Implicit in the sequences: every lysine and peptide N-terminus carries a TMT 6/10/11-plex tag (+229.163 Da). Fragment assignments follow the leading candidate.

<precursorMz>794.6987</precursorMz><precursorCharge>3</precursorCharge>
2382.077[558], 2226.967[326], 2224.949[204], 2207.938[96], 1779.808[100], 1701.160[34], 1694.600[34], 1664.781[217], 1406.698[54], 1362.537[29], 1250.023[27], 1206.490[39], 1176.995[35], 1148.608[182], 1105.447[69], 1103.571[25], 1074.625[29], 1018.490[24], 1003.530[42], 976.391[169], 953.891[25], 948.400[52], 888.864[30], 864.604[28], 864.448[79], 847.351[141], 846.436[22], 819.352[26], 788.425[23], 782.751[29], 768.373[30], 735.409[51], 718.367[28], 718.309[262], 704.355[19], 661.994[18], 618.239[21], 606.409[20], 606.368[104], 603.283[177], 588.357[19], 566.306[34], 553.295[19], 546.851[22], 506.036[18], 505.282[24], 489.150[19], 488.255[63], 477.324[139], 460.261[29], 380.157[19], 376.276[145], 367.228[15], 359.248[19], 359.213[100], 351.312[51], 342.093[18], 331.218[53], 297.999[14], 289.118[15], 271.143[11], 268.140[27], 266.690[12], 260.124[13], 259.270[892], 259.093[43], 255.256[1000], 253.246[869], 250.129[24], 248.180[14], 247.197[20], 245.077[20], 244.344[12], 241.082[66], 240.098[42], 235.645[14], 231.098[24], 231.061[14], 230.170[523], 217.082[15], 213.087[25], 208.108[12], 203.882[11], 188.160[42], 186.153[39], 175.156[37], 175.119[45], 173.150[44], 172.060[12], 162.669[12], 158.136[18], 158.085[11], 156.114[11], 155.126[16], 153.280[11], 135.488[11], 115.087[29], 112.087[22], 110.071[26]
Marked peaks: 112.09 [immonium R-NH3] | 230.17 [whole tag] | 331.22 [a1] | 359.21 [b1] | 359.25 [y1-NH3] | 376.28 [y1] | 460.26 [a2] | 477.32 [y2] | 488.26 [b2] | 489.15 [internal-EDDE] | 588.36 [y3-H2O] | 603.28 [b3] | 606.37 [y3] | 718.31 [b4] | 735.41 [y4] | 768.37 [y10++] | 819.35 [a5] | 846.44 [y5-H2O] | 847.35 [b5] | 864.45 [y5] | 888.86 [b12++] | 948.40 [a6] | 976.39 [b6] | 1003.53 [y6-NH3] | 1105.45 [b7] | 1148.61 [y7] | 1362.54 [b9] | 1406.70 [y9] | 1664.78 [y11] | 1779.81 [y12] | 2382.08 [precursor]
Candidate: EEDDEEEEQREEETK (confident, 99%)
Mods: only the fixed ones
Calculated monoisotopic mass: 2381.0760 Da
Error: -0.7 ppm
Bond coverage: 14 of 14
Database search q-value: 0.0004
Order taken from the database: none

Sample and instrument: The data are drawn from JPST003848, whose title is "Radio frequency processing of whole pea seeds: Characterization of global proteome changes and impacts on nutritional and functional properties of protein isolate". The sample analysed here came from Lathyrus oleraceus subsp. oleraceus. Conditions of this sample: material: seed protein isolate. Proteins were proteolysed with trypsin. Run on Q Exactive.